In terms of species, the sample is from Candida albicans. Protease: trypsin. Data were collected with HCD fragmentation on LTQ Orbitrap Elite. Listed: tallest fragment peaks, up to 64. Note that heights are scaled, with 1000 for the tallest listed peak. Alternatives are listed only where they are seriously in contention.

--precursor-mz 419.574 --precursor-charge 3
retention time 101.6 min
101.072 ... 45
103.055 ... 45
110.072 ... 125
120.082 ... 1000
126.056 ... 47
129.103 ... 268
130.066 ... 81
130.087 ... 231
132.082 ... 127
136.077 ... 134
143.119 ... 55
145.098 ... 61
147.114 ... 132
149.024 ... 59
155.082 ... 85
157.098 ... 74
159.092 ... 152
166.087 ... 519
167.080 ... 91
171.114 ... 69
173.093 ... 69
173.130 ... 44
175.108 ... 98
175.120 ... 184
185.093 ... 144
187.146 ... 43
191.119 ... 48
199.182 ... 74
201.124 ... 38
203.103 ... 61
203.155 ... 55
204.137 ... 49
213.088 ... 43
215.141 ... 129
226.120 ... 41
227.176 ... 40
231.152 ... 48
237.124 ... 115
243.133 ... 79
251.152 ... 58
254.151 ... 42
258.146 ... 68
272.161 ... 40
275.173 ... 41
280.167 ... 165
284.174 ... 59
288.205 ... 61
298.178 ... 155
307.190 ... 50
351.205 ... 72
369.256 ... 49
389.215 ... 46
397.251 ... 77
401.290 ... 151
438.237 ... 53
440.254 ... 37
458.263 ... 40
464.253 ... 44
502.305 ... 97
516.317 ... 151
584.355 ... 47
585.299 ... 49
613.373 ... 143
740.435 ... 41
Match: TDKLWPDLLR
Match probability: 99%
Elemental formula: C58H93N15O16; Theoretical neutral mass: 1255.6925 Da; Protein: Clathrin heavy chain (CHC1, A0A1D8PPS9); Residues: 1534-1543; Protein's organism: Candida albicans
Explained peaks: {"159.092": "immonium W", "173.093": "b3++", "175.120": "y1", "288.205": "y2", "307.190": "y5++", "401.290": "y3", "440.254": "b4-H2O", "458.263": "b4", "516.317": "y4", "613.373": "y5"}